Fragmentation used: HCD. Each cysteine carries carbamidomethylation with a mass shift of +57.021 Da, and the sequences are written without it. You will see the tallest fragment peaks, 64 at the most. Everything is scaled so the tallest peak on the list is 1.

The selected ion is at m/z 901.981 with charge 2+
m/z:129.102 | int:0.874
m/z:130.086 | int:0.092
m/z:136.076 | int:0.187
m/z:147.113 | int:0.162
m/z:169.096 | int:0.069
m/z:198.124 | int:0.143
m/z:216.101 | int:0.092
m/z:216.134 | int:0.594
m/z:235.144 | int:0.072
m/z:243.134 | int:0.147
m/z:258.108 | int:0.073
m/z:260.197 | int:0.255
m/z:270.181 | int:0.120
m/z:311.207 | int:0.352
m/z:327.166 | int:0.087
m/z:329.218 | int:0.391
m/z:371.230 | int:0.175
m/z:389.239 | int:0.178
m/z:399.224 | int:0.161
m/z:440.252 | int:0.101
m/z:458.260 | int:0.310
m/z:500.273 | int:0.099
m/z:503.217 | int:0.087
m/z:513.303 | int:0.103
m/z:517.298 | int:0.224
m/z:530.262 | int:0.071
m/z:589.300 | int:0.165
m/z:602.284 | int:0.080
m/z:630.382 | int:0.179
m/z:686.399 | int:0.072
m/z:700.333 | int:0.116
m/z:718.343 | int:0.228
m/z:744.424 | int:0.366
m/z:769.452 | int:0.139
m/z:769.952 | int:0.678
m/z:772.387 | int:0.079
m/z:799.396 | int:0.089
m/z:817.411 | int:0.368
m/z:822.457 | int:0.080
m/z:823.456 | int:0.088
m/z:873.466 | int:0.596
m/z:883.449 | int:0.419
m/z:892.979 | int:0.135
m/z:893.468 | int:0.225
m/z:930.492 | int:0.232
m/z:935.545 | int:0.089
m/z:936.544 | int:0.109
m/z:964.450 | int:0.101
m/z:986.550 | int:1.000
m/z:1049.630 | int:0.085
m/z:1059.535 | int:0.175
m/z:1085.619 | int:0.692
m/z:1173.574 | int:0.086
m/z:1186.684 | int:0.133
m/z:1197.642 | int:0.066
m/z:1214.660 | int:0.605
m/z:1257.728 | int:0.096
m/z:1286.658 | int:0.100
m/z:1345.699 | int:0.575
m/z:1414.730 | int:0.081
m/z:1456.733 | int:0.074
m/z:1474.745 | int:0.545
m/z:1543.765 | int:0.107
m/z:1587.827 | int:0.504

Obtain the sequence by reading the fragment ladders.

The precursor ion at m/z 901.981 carries charge 2+, so its neutral mass is 1801.947 Da.

In the y series, reading runs from the C-terminus and begins at water plus a proton (19.018):
y1 147.113: +128.095 = K
y2 260.197: +113.084 = L/I
y3 389.239: +129.042 = E
y4 517.298: +128.059 = Q
y5 630.382: +113.084 = L/I
y6 744.424: +114.042 = N
y7 873.466: +129.042 = E
y8 986.550: +113.084 = L/I
y9 1085.619: +99.069 = V
y10 1214.660: +129.041 = E
y11 1345.699: +131.039 = M
y12 1474.745: +129.046 = E
y13 1587.827: +113.082 = L/I
The gap from the last y ion to the whole peptide (MH+) is 215.13, which corresponds to a gap that fits K + S (order open)

The b ions, taken from the N-terminus, build up from a proton (1.007):
b2 216.134: +215.127 = a gap that fits K + S (order open)
b3 329.218: +113.084 = L/I
b4 458.260: +129.042 = E
b5 589.300: +131.040 = M
b6 718.343: +129.043 = E
b7 817.411: +99.068 = V
b8 930.492: +113.081 = L/I
b9 1059.535: +129.043 = E
b10 1173.574: +114.039 = N
b11 1286.658: +113.084 = L/I
b12 1414.730: +128.072 = Q
b13 1543.765: +129.035 = E
Step from the final b ion to the whole peptide (MH+ - H2O): 241.18 = a gap that fits K + L/I (order open)

From these steps alone: [215.127]LEMEVLENLQELK. Each L may be isoleucine.

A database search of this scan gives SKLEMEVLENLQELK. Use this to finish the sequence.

- SK: calculated 215.127, observed 215.127
Its calculated mass is 1801.950 Da, and the precursor gives 1801.947.

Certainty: high
Peak identities:
147.113: y1 +K
260.197: y2 +L
389.239: y3 +E
517.298: y4 +Q
630.382: y5 +L
744.424: y6 +N
873.466: y7 +E
986.550: y8 +L
1085.619: y9 +V
1214.660: y10 +E
1345.699: y11 +M
1474.745: y12 +E
1587.827: y13 +L
216.134: b2 +SK
329.218: b3 +L
458.260: b4 +E
589.300: b5 +M
718.343: b6 +E
817.411: b7 +V
930.492: b8 +L
1059.535: b9 +E
1173.574: b10 +N
1286.658: b11 +L
1414.730: b12 +Q
1543.765: b13 +E
772.387: b13²⁺
129.102: y1-H2O
130.086: y1-NH3
371.230: y3-H2O
500.273: y4-NH3
1197.642: y10-NH3
1456.733: y12-H2O
198.124: b2-H2O
311.207: b3-H2O
440.252: b4-H2O
700.333: b6-H2O
799.396: b7-H2O
892.979: prec-H2O²⁺
893.468: prec-NH3²⁺
243.134: internal LE
258.108: internal QE
503.217: internal LEME